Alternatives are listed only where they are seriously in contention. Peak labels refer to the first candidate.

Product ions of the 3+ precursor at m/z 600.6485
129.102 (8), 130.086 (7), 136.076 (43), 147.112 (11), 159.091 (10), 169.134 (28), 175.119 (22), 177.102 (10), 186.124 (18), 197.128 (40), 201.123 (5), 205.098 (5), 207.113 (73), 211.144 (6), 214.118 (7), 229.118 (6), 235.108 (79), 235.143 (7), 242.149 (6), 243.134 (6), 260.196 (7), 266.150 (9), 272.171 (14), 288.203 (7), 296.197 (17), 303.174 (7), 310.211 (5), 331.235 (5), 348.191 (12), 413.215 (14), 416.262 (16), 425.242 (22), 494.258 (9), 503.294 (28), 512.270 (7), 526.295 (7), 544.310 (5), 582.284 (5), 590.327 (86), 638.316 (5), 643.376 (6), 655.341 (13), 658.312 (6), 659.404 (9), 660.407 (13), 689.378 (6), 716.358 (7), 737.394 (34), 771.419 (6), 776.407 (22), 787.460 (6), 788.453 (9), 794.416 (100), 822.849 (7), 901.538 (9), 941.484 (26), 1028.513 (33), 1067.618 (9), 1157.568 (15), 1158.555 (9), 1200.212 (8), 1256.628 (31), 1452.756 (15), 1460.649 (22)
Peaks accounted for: y(1) +R at 175.119; y(2) +L at 288.203; y(3) +Q at 416.262; y(4) +S at 503.294; y(5) +S at 590.327; y(6) +F at 737.394; y(7) +G at 794.416; y(8) +F at 941.484; y(9) +S at 1028.513; y(10) +E at 1157.568; y(11) +V at 1256.628; y(13) +PV at 1452.756; b(2) +AY at 235.108; b(3) +L at 348.191; b(5) +PV at 544.310; b(6) +V at 643.376; y(7)-H2O at 776.407; a(2) at 207.113; internal PV-CO at 169.134; internal FG-CO at 177.102; internal PV at 197.128; internal VE-CO at 201.123; internal FG at 205.098; internal LP at 211.144; internal VE at 229.118; internal QL at 242.149; internal PVV at 296.197; internal LPV at 310.211; internal PVVE at 425.242; internal PVVES at 512.270; Y immonium at 136.076
Possible identities: {"AYLPVVESFGFSSQLR": "confident, 99%"}
Mods: none
Theoretical neutral mass: 1798.9254 Da
Share of listed intensity explained: 73%
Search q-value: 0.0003
From protein: Elongation factor 2 (LOS1, Q9ASR1)
Protein positions: 771-786
Species: Arabidopsis thaliana
Precursor neutral mass: 1798.924 Da
Order not fixed by the main ion series: A1-Y2, P4-V5

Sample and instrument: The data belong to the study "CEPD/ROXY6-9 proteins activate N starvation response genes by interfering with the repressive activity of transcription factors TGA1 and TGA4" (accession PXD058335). The sample originates from Arabidopsis thaliana. Conditions of this sample: strain: Col-0; material: root; treatment: biotin 150 µM, 1 h; extract: streptavidin pull-down of biotinylated proteins. Protein digestion was performed with trypsin. The measurements were made on Q Exactive HF. These are deconvoluted peaks, so an ion of higher charge, the precursor included, can appear at its 1+ m/z.